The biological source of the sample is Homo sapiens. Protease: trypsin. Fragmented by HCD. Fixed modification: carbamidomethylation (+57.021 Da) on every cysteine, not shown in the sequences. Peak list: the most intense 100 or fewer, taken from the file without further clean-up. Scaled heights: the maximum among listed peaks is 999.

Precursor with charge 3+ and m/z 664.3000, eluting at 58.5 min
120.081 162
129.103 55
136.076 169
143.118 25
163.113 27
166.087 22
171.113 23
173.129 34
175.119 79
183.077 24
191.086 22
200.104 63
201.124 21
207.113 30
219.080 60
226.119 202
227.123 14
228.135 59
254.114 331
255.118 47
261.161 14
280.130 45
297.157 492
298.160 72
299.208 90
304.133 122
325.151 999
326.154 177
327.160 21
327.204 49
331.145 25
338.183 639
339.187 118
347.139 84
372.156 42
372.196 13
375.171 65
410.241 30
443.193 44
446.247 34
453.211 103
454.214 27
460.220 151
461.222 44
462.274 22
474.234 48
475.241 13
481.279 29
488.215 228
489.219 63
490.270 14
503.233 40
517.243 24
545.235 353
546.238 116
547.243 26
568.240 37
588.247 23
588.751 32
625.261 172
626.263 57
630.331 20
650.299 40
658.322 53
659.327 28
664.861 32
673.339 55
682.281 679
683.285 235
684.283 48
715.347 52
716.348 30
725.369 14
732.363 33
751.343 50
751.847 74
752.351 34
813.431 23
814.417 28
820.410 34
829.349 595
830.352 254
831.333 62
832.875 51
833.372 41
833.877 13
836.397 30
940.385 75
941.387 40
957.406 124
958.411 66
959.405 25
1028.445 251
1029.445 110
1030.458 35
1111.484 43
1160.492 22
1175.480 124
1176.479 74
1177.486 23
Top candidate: QAAAYGLGVMAQFGGDDYR selected as M+1 - low, 45%; or Q(deam)AAAYGLGVMAQFGGDDYR - low, 45%
The 1 Da shift has two readings: isotope or deamidation.
Protein: Ran-binding protein 6 (RANBP6, O60518); Organism: Homo sapiens; Precursor neutral mass: 1989.878 Da (M+1 peak)
Peak labels (first sequence): F immonium (120.08), Y immonium (136.08), int(GL-CO) (143.12), int(GL) (171.11), y1 (175.12), b2-NH3 (183.08), b2 (200.10), int(GLG) (228.14), b3-NH3 (254.11), b3-NH3 iso1 (255.12), b4-NH3 (325.15), b4-NH3 iso1 (326.15), b4-NH3 iso2 (327.16), int(GLGV) (327.20), int(MAQ) (331.15), y2 (338.18), y2 iso1 (339.19), y3 (453.21), y3 iso1 (454.21), b5-NH3 (488.22), b5-NH3 iso1 (489.22), b6-NH3 (545.24), b6-NH3 iso1 (546.24), b6-NH3 iso2 (547.24), y4 (568.24), y5 (625.26), y5 iso1 (626.26), b7-NH3 (658.32), b7-NH3 iso1 (659.33), y6 (682.28), y6 iso1 (683.29), y6 iso2 (684.28), b8-NH3 (715.35), b8-NH3 iso1 (716.35), b8 (732.36), b9-H2O (813.43), b9-NH3 (814.42), y7 (829.35), y7 iso1 (830.35), y8-NH3 (940.39), y8-NH3 iso1 (941.39), y8 (957.41), y8 iso1 (958.41), y9 (1028.45), y9 iso1 (1029.45)